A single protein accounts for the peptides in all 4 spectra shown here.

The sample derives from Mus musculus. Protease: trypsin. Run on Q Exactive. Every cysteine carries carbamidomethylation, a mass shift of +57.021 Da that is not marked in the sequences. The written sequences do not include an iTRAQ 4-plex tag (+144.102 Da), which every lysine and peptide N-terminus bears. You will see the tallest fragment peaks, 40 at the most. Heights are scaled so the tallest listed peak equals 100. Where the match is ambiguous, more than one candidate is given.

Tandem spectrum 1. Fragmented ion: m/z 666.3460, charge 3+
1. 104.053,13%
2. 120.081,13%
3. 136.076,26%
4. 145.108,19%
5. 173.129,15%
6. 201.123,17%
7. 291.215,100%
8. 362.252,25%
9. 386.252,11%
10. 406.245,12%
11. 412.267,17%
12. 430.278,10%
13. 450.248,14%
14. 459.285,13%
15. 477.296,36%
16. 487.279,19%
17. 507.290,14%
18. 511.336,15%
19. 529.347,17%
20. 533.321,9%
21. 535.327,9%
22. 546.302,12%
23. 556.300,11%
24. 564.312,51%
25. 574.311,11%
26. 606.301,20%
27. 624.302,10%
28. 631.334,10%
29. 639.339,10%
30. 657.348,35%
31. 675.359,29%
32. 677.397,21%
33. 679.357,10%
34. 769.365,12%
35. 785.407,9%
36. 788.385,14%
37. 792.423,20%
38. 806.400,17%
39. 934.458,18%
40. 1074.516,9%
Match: VGWSTMQASLDLGTDK
Confidence: confident, 99%
Matched peaks: 104.053: immonium M, 145.108: intact tag, 173.129: int SL-CO, 201.123: int SL, 291.215: y1, 406.245: y2, 459.285: a3, 487.279: b3, 507.290: y3, 546.302: y4-H2O, 556.300: b4-H2O, 564.312: y4, 574.311: b4, 657.348: b5-H2O, 675.359: b5, 677.397: y5, 788.385: b6-H2O, 792.423: y6, 806.400: b6, 934.458: b7, 1074.516: b9-H2O

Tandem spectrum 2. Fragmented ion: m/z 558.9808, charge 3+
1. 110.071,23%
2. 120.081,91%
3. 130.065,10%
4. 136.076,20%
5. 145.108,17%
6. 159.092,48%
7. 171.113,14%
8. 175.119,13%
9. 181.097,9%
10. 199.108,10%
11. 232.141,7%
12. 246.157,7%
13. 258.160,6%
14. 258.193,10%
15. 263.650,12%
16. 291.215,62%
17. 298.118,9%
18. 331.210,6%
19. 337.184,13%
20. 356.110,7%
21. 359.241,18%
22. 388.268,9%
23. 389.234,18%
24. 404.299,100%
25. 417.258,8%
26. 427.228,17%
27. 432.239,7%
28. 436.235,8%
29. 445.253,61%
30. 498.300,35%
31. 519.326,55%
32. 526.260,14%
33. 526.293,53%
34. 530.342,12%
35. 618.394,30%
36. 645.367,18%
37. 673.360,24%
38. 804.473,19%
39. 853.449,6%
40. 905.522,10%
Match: IMHFPTWVDLK
Confidence: confident, 99%
Matched peaks: 110.071: immonium H, 120.081: immonium F, 145.108: intact tag, 159.092: immonium W, 171.113: int PT-CO, 181.097: int PT-H2O, 199.108: int PT, 258.193: b1, 263.650: b3++, 291.215: y1, 337.184: b4++, 389.234: b2, 404.299: y2, 427.228: b6-H2O++, 436.235: b6++, 498.300: a3, 519.326: y3, 526.293: b3, 618.394: y4, 645.367: a4, 673.360: b4, 804.473: y5, 853.449: b6-H2O, 905.522: y6

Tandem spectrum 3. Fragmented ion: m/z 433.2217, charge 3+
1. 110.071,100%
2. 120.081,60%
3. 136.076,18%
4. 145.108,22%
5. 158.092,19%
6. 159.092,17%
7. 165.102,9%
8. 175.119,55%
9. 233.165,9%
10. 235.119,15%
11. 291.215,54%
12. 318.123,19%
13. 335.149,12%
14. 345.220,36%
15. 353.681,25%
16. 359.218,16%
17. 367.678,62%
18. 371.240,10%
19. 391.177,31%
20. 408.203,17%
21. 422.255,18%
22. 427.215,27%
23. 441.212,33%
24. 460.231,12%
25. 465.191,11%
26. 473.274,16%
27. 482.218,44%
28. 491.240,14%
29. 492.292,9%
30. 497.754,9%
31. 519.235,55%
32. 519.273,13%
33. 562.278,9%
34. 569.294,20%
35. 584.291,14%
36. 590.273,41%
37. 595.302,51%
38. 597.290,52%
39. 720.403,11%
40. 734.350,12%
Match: MDQAIIFCR
Confidence: confident, 99%
Matched peaks: 120.081: immonium F, 145.108: intact tag, 158.092: y1-NH3, 175.119: y1, 318.123: y2-NH3, 335.149: y2, 391.177: b2, 427.215: precursor-H2O+++, 465.191: y3-NH3, 482.218: y3, 491.240: a3, 519.235: b3, 562.278: a4, 590.273: b4, 595.302: y4

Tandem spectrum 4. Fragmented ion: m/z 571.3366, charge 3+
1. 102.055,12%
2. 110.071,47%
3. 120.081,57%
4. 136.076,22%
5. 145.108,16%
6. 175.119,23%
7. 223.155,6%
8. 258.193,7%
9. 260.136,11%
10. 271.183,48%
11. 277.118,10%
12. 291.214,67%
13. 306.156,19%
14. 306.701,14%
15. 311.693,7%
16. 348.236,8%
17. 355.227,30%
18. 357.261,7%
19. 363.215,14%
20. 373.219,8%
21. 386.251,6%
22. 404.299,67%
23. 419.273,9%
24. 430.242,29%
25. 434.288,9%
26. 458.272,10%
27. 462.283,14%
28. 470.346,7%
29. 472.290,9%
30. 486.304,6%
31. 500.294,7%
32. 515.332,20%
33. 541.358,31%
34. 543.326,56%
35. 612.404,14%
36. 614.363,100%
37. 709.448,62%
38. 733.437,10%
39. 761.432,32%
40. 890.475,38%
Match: DLGLAFEIPAHIK
Confidence: confident, 99%
Matched peaks: 102.055: immonium E, 110.071: immonium H, 120.081: immonium F, 145.108: intact tag, 260.136: b1, 271.183: y3++, 277.118: int FE, 291.214: y1, 306.156: int PAH, 306.701: y4++, 355.227: y5++, 373.219: b2, 404.299: y2, 430.242: b3, 515.332: a4, 541.358: y3, 543.326: b4, 614.363: b5, 709.448: y5, 733.437: a6, 761.432: b6, 890.475: b7

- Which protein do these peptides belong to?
  ATP-dependent RNA helicase DDX1 (Ddx1, Q91VR5).

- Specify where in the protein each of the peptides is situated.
  VGWSTMQASLDLGTDK (147-162), DLGLAFEIPAHIK (211-223), IMHFPTWVDLK (422-432), MDQAIIFCR (506-514).

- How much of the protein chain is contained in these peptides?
  Covered: 49 of 740 residues = 7%.